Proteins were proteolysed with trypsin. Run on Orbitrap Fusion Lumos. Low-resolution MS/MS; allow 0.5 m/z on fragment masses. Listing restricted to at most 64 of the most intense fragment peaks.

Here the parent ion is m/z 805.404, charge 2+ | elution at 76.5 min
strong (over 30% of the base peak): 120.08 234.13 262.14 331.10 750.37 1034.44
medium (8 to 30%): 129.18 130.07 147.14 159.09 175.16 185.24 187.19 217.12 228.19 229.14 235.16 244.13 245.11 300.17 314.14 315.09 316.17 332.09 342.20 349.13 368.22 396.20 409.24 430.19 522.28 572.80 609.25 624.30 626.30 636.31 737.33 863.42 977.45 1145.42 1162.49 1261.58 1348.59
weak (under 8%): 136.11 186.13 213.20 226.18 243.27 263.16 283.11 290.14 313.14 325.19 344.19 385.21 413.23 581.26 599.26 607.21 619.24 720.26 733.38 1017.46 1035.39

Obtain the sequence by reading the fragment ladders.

Precursor at m/z 805.404 and 2+, hence neutral mass 1608.793 Da.

y series, C-terminal residue first, counted from water plus a proton (19.018):
y1 147.14: +128.12 = K/Q
y3 409.24: +262.10 = maybe D + F, or D + M(+15.99), or M + M, or V + Y; order not shown
y4 522.28: +113.04 = L/I
y5 636.31: +114.03 = N
y6 750.37: +114.06 = N
y7 863.42: +113.05 = L/I
y8 977.45: +114.03 = N
y9 1034.44: +56.99 = G
y10 1162.49: +128.05 = K/Q
y11 1261.58: +99.09 = V
MH+ minus the last y ion: 348.22 = an unread stretch

The steps fix <gap 348.22>V(K/Q)GNLNNL<gap 262.10>(K/Q), where a mass stands for residues that they leave open. Any L could be I.

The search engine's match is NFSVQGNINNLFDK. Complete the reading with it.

348.22: NFS, 348.143 by calculation
262.10: FD, 262.095 by calculation
Total: 1608.790 Da calculated, 1608.793 Da from the precursor.

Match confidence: very strong, 99%
Interpreted peaks: 120.08 is imm F, 129.18 is y1-H2O, 130.07 is y1-NH3, 147.14 is y1, 234.13 is a2, 244.13 is b2-H2O or y2-H2O, 245.11 is b2-NH3 or y2-NH3, 262.14 is y2 or b2, 331.10 is b3-H2O, 349.13 is b3, 409.24 is y3, 430.19 is b4-H2O, 522.28 is y4, 572.80 is y10-H2O^2+, 619.24 is y5-NH3, 636.31 is y5, 733.38 is y6-NH3, 750.37 is y6, 863.42 is y7, 977.45 is y8, 1017.46 is y9-NH3, 1034.44 is y9, 1035.39 is y9 iso1, 1162.49 is y10, 1261.58 is y11, 1348.59 is y12 or b12